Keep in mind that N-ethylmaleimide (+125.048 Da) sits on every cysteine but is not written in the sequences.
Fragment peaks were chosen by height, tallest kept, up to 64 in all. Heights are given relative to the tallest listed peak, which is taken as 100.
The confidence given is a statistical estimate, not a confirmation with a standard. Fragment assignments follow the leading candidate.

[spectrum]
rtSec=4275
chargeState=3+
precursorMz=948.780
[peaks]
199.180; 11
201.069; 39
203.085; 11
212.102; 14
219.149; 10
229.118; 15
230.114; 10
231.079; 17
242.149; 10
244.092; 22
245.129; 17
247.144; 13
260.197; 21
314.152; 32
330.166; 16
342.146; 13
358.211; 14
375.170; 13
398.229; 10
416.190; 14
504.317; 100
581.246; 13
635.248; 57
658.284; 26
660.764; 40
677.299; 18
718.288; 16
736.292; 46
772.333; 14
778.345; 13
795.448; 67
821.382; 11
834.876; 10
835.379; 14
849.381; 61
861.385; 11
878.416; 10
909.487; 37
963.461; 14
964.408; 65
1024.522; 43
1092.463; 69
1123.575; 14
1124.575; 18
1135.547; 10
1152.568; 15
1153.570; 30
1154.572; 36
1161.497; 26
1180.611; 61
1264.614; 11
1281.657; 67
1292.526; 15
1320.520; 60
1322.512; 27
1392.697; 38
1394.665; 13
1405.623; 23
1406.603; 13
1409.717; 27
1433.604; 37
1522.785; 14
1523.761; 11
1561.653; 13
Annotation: 260.20 = y2; 504.32 = y4; 795.45 = y7; 398.23 = y7^2; 909.49 = y8; 1024.52 = y9; 1180.61 = y11; 1281.66 = y12; 1409.72 = y13; 1522.79 = y14; 1392.70 = y13-NH3; 330.17 = int. TLD; 358.21 = int. PFI
Putative IDs: {"MTPSGYTLDQCIQTGVDNPGHPFIK": 0.90}
Elemental formula: C125H190N32O40S2
Bonds covered: 9 of 24
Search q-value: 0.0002
Measured neutral mass: 2843.318 Da
Order taken from the database: M1-C11, G15-V16, P19-H21, P22-F23, I24-K25

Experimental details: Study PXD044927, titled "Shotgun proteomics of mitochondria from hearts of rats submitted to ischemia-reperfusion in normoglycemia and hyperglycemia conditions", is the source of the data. The sample derives from Rattus norvegicus. Recorded for this sample: material: cardiac mitochondria; treatment: ex vivo ischemia-reperfusion; medium: hyperglycemic Krebs-Henseleit buffer. The protease here was trypsin. Measurements were performed with Q Exactive HF as the instrument.